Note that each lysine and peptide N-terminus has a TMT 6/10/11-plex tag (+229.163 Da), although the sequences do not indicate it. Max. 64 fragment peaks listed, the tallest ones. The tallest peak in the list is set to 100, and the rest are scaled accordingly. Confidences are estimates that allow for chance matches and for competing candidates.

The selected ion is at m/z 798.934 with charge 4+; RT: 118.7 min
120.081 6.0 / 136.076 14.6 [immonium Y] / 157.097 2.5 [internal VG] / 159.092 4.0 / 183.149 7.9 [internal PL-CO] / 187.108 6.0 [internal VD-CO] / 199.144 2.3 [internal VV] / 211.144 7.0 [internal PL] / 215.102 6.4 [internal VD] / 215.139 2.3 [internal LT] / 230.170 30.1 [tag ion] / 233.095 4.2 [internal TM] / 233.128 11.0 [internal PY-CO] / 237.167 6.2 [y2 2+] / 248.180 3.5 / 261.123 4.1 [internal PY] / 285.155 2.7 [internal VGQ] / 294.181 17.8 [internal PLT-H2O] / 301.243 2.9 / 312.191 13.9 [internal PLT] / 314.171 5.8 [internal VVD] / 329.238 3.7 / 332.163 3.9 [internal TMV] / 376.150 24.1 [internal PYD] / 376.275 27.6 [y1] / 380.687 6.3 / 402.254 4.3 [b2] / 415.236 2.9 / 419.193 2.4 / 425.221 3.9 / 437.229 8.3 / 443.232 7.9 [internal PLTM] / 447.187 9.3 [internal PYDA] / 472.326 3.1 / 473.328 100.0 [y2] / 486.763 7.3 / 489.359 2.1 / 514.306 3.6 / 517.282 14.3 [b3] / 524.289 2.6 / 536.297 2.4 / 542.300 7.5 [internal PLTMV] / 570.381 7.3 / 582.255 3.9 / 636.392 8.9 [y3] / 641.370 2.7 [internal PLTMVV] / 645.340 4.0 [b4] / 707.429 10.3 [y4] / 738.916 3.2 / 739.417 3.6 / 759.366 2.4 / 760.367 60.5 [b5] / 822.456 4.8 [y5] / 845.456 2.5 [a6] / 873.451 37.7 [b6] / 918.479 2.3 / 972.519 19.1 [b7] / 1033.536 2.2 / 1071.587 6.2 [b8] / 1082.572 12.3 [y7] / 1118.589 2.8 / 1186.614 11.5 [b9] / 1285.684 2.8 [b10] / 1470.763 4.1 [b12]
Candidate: TADQDLVVDVGQPLTMVVPYDAYPK (90%)
Formula: C139[13C]8H232N30[15N]2O44S
Calculated mass: 3191.6830 Da
Matched intensity: 85%
Bond coverage: 16 of 24
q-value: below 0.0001
Protein match: Titin (TTN, A0A5F5PKC5)
Position in protein: 13894-13918
Order not shown by the fragments: T1-A2, G11-Q12, P13-V18, P19-Y20

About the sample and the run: The biological source of the sample is Equus caballus. Conditions of this sample: strain: Thoroughbred; material: gluteus medius muscle; mixed groups: 5 RER-susceptible and 5 control horses in one TMT11 multiplex. Proteolysis was carried out with trypsin. The instrument used was Q Exactive HF.